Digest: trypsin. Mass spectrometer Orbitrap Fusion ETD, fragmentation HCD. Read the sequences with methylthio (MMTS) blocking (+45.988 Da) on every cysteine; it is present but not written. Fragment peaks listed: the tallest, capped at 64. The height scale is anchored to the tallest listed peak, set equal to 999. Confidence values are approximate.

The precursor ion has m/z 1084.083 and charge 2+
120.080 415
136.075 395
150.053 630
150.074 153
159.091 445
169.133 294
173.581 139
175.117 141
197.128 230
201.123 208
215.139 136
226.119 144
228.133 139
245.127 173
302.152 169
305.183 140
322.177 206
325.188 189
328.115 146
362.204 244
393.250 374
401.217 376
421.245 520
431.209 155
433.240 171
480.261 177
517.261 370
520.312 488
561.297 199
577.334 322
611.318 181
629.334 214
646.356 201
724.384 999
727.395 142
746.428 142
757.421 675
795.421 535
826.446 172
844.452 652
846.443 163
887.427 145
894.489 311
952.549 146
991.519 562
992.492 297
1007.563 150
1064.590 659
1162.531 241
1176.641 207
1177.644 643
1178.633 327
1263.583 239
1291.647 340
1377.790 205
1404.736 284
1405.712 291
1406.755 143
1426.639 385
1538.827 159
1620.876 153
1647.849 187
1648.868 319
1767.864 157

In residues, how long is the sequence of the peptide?
20 residues long.

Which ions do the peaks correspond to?
| m/z | ion |
|---|---|
| 362.204 | y3+ +SQK |
| 433.240 | y4+ +A |
| 561.297 | y5+ +Q |
| 757.421 | y7+ +PV |
| 844.452 | y8+ +S |
| 991.519 | y9+ +F |
| 1291.647 | y11+ +NW |
| 1404.736 | y12+ +L |
| 1647.849 | y15+ +GSV |
| 322.177 | b3+ +[-17.0265]-QIP |
| 421.245 | b4+ +V |
| 520.312 | b5+ +V |
| 577.334 | b6+ +G |
| 1176.641 | b11+ |
| 826.446 | y8-H2O+ |
| 646.356 | b7-H2O+ |
| 197.128 | a2+ |
| 393.250 | a4+ |
| 325.188 | int PVQ |
| 611.318 | int PVQASQ |
| 120.080 | imm. F |
| 159.091 | imm. W |

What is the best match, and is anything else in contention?
[-17.0265]-QIPVVGSVLNWFSPVQASQK
Match confidence: 0.99

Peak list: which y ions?
y3, y4, y5, y7, y8, y9, y11, y12 and y15.

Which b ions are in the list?
b3, b4, b5, b6 and b11.

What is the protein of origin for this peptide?
Pyridoxal-dependent decarboxylase domain-containing protein 1 (Pdxdc1, Q99K01), residues 640 to 659.

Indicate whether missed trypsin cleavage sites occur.
No.